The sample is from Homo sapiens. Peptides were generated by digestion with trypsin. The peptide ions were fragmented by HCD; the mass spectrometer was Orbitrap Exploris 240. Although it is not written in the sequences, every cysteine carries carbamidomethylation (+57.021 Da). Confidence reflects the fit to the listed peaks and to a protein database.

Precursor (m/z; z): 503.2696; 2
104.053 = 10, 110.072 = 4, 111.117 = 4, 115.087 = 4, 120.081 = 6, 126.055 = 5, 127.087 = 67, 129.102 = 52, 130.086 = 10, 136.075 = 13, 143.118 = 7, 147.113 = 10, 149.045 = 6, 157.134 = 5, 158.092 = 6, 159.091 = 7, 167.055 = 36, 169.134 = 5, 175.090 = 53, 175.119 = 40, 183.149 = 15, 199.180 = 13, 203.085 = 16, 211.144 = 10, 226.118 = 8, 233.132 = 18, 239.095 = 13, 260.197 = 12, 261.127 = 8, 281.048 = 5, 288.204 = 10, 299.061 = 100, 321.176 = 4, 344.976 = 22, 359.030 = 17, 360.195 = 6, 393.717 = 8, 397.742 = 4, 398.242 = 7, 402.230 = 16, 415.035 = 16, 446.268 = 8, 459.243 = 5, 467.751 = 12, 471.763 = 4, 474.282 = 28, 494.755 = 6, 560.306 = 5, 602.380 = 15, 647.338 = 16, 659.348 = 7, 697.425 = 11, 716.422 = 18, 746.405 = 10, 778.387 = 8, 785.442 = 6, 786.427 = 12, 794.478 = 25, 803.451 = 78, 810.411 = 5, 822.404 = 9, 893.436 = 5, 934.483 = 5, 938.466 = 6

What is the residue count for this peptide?
8 residues.

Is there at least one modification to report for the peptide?
No, none.

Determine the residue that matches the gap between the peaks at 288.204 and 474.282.
The gap amounts to 186.078; the matching residue is tryptophan (W) at residue mass 186.079.

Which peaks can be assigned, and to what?
y1 175.119 | y2 288.204 | y3 474.282 | y4 602.380 | y5 716.422 | y6 803.451 | y6^2 402.230 | y7 934.483 | y7^2 467.751 | b2 203.085 | y1-17 158.092 | y6-18 785.442 | y6-17 786.427 | y6-17^2 393.717 | a2 175.090 | prec-17^2 494.755 | imm M 104.053 | imm W 159.091

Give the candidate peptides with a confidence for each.
AMSNKWIR (confidence 0.99)

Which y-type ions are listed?
y1, y2, y3, y4, y5, y6 and y7.

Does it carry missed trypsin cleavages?
Yes, 1; the enzyme did not cut after K5.

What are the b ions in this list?
b2.